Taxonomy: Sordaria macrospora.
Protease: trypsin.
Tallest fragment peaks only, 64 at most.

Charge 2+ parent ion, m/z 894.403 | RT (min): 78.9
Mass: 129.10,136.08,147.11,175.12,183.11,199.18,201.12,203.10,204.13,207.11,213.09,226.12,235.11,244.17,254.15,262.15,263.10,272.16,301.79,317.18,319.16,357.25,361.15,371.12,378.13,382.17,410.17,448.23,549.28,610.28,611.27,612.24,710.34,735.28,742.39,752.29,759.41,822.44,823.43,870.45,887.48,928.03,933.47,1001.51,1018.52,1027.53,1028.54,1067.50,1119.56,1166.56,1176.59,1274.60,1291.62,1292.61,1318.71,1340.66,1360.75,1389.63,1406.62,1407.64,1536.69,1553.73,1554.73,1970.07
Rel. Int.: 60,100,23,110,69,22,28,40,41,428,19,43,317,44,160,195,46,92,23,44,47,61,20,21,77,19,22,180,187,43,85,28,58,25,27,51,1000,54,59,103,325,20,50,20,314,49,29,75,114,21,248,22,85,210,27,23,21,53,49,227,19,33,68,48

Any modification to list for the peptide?
Nope.

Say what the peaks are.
[(175.12, "y1 +R"), (262.15, "y2 +S"), (448.23, "y3 +W"), (549.28, "y4 +T"), (759.41, "y6 +PL"), (887.48, "y7 +Q"), (1018.52, "y8 +M"), (1119.56, "y9 +T"), (1176.59, "y10 +G"), (1291.62, "y11 +D"), (1406.62, "y12 +D"), (1553.73, "y13 +F"), (235.11, "b2 +SF"), (382.17, "b3 +F"), (612.24, "b5 +DD"), (742.39, "y6-NH3"), (870.45, "y7-NH3"), (1274.60, "y11-NH3"), (1389.63, "y12-NH3"), (1536.69, "y13-NH3"), (752.29, "b7-H2O"), (207.11, "a2"), (226.12, "internal-QP"), (263.10, "internal-FD"), (378.13, "internal-FDD")]

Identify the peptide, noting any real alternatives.
1. SFFDDGTMQPLTWSR: 0.99

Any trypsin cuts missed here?
It has none.